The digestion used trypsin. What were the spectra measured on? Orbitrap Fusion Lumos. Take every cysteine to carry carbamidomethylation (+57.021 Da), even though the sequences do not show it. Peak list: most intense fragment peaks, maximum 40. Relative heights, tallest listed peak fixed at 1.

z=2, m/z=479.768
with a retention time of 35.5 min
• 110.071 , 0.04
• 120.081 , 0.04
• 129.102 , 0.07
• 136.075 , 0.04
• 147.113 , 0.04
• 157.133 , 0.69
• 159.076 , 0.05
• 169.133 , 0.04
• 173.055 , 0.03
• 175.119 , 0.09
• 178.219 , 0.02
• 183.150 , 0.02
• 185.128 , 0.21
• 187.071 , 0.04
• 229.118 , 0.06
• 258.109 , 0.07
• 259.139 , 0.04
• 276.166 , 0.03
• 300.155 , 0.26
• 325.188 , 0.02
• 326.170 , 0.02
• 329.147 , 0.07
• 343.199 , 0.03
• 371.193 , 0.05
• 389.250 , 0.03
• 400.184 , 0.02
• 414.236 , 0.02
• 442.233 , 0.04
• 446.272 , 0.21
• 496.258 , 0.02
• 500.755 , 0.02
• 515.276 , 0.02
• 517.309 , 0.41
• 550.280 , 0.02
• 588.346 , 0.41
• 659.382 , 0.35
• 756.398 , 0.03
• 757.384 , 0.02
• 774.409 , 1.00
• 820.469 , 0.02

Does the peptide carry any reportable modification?
No reportable modification.

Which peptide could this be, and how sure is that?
{"ALDAAAGITR": "secure, 99%"}

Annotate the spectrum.
a2 157.133, DA-CO internal 159.076, y1 175.119, b2 185.128, DA internal 187.071, LD internal 229.118, DAA internal 258.109, y2-NH3 259.139, y2 276.166, b3 300.155, DAAA internal 329.147, a4 343.199, b4 371.193, y3 389.250, a5 414.236, b5 442.233, y4 446.272, y5 517.309, y6 588.346, y7 659.382, y8-H2O 756.398, y8-NH3 757.384, y8 774.409

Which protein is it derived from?
Receptor expression-enhancing protein 6 (REEP6, Q96HR9), residues 162 to 171.